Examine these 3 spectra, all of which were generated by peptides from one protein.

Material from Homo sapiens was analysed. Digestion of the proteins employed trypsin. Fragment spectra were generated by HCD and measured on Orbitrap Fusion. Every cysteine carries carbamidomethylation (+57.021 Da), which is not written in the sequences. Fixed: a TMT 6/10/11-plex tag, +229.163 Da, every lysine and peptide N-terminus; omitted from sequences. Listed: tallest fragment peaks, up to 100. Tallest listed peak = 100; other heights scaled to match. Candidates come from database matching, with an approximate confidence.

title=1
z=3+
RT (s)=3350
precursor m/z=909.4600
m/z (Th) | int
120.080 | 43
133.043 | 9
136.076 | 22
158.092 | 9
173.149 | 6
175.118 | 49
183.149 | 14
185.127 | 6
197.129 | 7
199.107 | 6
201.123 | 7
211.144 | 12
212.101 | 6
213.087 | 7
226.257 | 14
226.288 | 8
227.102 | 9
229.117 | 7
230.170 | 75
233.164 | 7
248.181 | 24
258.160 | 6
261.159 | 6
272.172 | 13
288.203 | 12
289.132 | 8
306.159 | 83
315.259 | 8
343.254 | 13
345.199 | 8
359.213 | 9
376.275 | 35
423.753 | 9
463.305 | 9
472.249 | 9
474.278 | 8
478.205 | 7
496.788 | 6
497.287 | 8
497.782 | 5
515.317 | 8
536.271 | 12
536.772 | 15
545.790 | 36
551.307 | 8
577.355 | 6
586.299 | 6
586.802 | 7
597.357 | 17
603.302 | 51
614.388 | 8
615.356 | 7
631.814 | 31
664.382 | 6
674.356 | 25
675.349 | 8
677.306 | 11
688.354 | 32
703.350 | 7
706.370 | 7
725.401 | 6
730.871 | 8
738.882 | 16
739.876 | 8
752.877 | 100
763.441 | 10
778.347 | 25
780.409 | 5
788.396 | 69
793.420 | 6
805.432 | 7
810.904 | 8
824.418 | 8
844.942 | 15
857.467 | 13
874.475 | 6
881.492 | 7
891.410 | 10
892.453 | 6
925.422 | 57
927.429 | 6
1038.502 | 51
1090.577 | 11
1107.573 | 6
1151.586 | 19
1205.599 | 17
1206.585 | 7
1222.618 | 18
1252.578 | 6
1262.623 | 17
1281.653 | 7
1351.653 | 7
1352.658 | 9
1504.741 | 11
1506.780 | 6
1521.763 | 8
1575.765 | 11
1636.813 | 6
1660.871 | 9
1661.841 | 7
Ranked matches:
1. ERVPYTDDGLEAIIFTAQGDMR, 0.99
Annotated peaks: b11 2+ = 752.88, y2 = 306.16, tag ion = 230.17, b12 2+ = 788.40, y8 = 925.42, b8 2+ = 603.30, y9 = 1038.50, y1 = 175.12, imm. F = 120.08, b7 2+ = 545.79, b10 2+ = 688.35, b9 2+ = 631.81, y7 = 778.35, imm. Y = 136.08, y10 = 1151.59, y11 = 1222.62, b8 = 1205.60, b3-NH3 = 597.36, b9 = 1262.62, b13 2+ = 844.94, b5-NH3 = 857.47, y6 = 677.31, b11 = 1504.74, b7 = 1090.58, b12 = 1575.77, b1 = 359.21, y1-NH3 = 158.09, y12 isotope = 1352.66, y14 = 1521.76, y2-NH3 = 289.13, b2 = 515.32, b3 = 614.39, y4 = 478.21, y12 = 1351.65, int(VP) = 197.13, int(IF-CO) = 233.16, int(IF) = 261.16, b2 2+ = 258.16, int(AI) = 185.13, y15 = 1636.81

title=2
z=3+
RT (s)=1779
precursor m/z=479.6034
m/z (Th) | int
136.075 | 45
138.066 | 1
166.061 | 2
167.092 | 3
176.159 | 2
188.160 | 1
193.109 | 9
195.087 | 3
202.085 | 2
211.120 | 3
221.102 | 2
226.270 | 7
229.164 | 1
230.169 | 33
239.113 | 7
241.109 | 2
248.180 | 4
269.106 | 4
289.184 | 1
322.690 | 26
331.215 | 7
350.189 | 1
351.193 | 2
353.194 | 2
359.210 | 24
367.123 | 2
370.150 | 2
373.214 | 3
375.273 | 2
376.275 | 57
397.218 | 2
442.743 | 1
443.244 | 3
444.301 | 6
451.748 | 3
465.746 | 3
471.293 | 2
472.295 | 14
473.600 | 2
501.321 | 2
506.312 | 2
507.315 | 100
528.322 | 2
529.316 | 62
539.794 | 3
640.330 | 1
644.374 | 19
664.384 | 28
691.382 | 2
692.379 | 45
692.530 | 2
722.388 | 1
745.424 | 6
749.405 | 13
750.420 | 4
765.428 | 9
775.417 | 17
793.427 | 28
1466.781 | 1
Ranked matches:
1. EIGYTHMK, 0.99
Annotated peaks: y2 = 507.32, b3 = 529.32, y1 = 376.28, imm. Y = 136.08, b4 = 692.38, tag ion = 230.17, a4 = 664.38, b5 = 793.43, y3 2+ = 322.69, b1 = 359.21, y3 = 644.37, b5-H2O = 775.42, b2 = 472.30, a5 = 765.43, int(TH) = 239.11, a1 = 331.22, a2 = 444.30, y4 = 745.42, int(HM) = 269.11, y4 2+ = 373.21, y7 2+ = 539.79, int(TH-CO) = 211.12, b6 2+ = 465.75, int(TH-H2O) = 221.10, a3 = 501.32, int(HM-CO) = 241.11, prec-H2O 3+ = 473.60

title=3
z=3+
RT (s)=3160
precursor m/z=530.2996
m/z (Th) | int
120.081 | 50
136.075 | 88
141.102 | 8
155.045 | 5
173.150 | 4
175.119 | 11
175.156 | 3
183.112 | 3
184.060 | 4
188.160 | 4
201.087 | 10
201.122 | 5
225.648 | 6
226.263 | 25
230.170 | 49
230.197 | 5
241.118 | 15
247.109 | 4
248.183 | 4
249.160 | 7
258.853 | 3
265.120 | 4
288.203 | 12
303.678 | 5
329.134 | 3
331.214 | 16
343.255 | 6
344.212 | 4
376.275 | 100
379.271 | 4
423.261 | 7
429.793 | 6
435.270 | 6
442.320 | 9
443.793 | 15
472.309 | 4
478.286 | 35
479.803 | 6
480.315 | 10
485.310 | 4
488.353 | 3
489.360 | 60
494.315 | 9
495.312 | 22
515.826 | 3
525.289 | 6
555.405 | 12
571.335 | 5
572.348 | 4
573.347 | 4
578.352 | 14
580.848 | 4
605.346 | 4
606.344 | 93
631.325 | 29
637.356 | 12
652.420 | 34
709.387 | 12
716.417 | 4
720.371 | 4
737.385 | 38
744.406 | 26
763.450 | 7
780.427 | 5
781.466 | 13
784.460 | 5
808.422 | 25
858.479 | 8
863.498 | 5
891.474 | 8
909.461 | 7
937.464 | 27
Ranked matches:
1. TFQMAEYLK, 0.99
Annotated peaks: y1 = 376.28, b3 = 606.34, imm. Y = 136.08, y2 = 489.36, imm. F = 120.08, tag ion = 230.17, b4 = 737.39, b2 = 478.29, y3 = 652.42, b6 = 937.46, b5 = 808.42, b1 = 331.21, a3 = 578.35, y4 = 781.47, a4 = 709.39, int(AE) = 201.09, y4-H2O = 763.45, a5 = 780.43

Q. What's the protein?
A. Replication factor C subunit 2 (RFC2, P35250).

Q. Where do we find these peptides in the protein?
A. ERVPYTDDGLEAIIFTAQGDMR (209-230), TFQMAEYLK (305-313), EIGYTHMK (319-326).

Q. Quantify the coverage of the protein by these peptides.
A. They cover 39 of 354 residues (11%).